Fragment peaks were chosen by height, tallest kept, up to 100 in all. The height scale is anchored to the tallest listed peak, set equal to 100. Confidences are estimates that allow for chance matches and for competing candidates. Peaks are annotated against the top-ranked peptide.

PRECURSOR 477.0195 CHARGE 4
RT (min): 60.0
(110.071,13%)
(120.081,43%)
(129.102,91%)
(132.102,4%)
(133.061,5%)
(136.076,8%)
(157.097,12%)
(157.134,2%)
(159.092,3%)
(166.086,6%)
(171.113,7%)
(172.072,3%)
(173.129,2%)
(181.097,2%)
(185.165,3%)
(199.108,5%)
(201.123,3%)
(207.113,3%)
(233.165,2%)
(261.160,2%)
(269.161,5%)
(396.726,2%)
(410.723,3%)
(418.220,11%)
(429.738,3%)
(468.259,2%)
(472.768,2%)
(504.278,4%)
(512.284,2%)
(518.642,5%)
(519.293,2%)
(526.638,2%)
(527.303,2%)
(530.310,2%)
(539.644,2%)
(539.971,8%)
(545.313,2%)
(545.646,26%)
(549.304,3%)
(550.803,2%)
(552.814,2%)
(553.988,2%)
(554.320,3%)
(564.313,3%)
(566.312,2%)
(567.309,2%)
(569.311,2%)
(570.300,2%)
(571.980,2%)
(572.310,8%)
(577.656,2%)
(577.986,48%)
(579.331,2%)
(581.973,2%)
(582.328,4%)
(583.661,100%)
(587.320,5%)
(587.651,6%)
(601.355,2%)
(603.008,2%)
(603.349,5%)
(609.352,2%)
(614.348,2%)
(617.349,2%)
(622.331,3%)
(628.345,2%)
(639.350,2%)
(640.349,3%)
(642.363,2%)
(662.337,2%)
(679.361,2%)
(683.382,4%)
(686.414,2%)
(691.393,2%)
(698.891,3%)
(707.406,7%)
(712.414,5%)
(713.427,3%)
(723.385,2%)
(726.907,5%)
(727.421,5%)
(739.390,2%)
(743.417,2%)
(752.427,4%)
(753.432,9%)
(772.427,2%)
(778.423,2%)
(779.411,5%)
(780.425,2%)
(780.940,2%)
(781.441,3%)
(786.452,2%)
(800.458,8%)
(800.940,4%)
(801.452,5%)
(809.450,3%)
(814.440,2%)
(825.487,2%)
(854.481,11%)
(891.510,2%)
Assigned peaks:
* 133.061 = y1 +N
* 679.361 = y6
* 778.423 = y7 +V
* 891.510 = y8 +L
* 552.814 = y10++ +GR
* 609.352 = y11++ +I
* 526.638 = y14+++ +FGR
* 545.646 = y15+++ +G
* 583.661 = y16+++ +N
* 157.097 = b2 +GV
* 801.452 = b8
* 429.738 = b9++ +G
* 662.337 = y6-NH3
* 707.406 = y13-NH3++
* 780.940 = y14-NH3++
* 809.450 = y15-NH3++
* 129.102 = a2
* 472.768 = parent-NH3++++
* 171.113 = IG internal
* 172.072 = NG internal
* 173.129 = VT-CO internal
* 201.123 = VT internal
* 418.220 = GFGR internal
* 120.081 = imm(F)
* 781.441 = y14-NH3++ isotope
Best candidate: GVNGFGRIGRLVTRAAFN, probability 98%
Mods: none
Formula: C84H137N29O22
Precursor error: -0.2 ppm
Bond coverage: 10 of 17
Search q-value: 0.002
Order taken from the database: G1-V2, F5-R7, T13-F17

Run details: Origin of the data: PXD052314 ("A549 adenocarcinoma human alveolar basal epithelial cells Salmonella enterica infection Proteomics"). The study covers Escherichia coli and Homo sapiens. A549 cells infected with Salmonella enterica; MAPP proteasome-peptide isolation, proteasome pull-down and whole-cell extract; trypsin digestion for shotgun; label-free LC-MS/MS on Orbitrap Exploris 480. Experimental condition: strain: A549; material: cells. No protease digestion was performed before the peptides were measured. Acquired on Orbitrap Exploris 480 with HCD.